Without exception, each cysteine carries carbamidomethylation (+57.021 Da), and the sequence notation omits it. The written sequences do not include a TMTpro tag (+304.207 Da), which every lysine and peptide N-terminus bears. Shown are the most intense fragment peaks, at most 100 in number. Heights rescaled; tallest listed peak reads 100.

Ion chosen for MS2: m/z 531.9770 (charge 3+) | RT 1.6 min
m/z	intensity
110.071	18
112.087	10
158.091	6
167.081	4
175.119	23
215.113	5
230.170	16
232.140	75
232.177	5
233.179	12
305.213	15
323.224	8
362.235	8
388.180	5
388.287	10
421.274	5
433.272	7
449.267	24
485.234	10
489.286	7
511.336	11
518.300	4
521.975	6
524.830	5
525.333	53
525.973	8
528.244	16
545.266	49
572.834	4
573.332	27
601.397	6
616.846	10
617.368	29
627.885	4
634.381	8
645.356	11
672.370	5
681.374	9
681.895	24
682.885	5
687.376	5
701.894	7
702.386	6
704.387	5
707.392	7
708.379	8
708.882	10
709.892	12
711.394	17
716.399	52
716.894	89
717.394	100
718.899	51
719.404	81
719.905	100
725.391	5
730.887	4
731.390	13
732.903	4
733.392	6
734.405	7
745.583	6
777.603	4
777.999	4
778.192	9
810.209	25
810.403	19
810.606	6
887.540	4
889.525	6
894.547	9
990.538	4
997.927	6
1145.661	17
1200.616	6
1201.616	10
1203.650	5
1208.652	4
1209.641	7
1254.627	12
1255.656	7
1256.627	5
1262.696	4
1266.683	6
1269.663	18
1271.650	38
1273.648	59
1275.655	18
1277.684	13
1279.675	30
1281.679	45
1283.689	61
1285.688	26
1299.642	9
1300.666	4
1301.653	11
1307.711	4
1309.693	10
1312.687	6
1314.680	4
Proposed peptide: GSPAKPSEGR (99%)
Elemental formula: C56[13C]14H118N16[15N]4O21
Intensity explained: 23%
Backbone bonds with an ion: 6 of 9
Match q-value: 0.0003
Protein: Isoform 2 of NADH dehydrogenase [ubiquinone] flavoprotein 3, mitochondrial (NDUFV3, P56181-2)
Location: 231-240
Precursor neutral mass: 1592.909 Da
Ions assigned: 112.087 R-NH3 immonium, 158.091 y1-NH3, 175.119 y1, 215.113 y2-NH3, 232.140 y2, 305.213 tag ion, 362.235 b1, 421.274 a2, 449.267 b2, 489.286 y6++, 525.333 b5++, 525.973 prec-H2O+++, 528.244 y5-NH3, 545.266 y5, 573.332 y8++, 601.397 internal-PAK, 616.846 y9++, 681.895 b8++, 701.894 b9-NH3++, 1145.661 y8

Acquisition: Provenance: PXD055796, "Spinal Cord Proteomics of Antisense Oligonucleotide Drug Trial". The sample derives from Homo sapiens. Sample details: run type: fraction series; material: spinal cord tissue; extract: high-pH reversed-phase peptide fraction; fraction: 87. Protein digestion was performed with trypsin. Measured on Orbitrap Astral (HCD).